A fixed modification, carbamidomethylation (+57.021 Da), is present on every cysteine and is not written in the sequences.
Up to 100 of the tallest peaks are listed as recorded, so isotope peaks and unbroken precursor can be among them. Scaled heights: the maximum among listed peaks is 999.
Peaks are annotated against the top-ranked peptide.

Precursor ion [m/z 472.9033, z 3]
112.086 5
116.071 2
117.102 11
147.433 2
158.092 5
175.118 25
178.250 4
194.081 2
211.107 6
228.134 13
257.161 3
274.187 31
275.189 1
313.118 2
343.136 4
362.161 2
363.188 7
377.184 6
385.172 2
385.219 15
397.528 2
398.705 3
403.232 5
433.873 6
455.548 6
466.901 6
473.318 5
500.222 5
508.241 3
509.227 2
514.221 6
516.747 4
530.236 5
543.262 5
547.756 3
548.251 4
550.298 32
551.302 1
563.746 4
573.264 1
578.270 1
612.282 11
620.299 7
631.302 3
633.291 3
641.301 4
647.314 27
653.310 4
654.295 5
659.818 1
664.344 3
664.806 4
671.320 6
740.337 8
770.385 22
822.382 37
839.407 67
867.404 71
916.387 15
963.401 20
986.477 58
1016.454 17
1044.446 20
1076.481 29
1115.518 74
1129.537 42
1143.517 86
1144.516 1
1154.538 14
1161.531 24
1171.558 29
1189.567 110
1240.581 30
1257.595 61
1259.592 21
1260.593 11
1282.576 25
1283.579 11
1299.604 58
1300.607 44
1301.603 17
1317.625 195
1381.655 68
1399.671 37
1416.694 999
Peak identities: no assignments
Top hit: none found
Precursor neutral mass: 1415.688 Da

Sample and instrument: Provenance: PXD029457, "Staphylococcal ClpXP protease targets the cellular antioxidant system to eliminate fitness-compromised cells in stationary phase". Sampled organism(s): Staphylococcus aureus. Proteins were cut into peptides with trypsin. MS used: Orbitrap Fusion Lumos.